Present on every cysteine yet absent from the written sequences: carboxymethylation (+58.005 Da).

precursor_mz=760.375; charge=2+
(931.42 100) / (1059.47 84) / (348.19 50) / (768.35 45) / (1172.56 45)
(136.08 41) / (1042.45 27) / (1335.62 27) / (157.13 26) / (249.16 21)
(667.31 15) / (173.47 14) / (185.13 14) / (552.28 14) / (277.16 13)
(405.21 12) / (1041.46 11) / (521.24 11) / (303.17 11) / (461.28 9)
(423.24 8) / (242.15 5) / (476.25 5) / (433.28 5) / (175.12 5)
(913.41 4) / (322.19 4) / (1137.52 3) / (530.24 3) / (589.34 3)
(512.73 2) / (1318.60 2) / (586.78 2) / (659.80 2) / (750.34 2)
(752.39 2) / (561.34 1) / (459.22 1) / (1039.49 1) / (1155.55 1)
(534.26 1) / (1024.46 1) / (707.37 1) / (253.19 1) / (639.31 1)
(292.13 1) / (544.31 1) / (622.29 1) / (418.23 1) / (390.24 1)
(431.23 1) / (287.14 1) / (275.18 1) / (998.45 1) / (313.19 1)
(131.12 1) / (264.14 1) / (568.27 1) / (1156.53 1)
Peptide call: AIYLQYTDETFR [0.99]
Modifications: none; Calculated mass: 1518.7355 Da; Share of listed intensity explained: 92%; Backbone bonds with an ion: 10 of 11
Marked peaks:
y7: 931.42
y8: 1059.47
b3: 348.19
y6: 768.35
y9: 1172.56
imm. Y: 136.08
y8-NH3: 1042.45
y10: 1335.62
a2: 157.13
int. IY-CO: 249.16
y5: 667.31
b2: 185.13
y4: 552.28
int. IY: 277.16
int. YLQ: 405.21
y8-H2O: 1041.46
y8-H2O²⁺: 521.24
b4: 461.28
y3: 423.24
int. LQ: 242.15
a4: 433.28
y1: 175.12
y7-H2O: 913.41
y2: 322.19
y8²⁺: 530.24
b5: 589.34
y10-NH3: 1318.60
y9²⁺: 586.78
y10-NH3²⁺: 659.80
y6-H2O: 750.34
b6: 752.39
a5: 561.34
y4-H2O: 534.26
int. QY: 292.13
int. IYL: 390.24
int. QY-CO: 264.14
int. YLQY: 568.27

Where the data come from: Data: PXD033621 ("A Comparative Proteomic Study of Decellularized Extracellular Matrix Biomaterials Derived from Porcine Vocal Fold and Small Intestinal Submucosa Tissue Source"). In terms of species, the sample is from Sus scrofa. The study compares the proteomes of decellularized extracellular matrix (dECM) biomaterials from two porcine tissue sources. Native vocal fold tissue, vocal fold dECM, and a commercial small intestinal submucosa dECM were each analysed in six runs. Sample conditions: material: vocal fold; treatment: native (not decellularized). The protease used was trypsin. Source instrument: Orbitrap Fusion.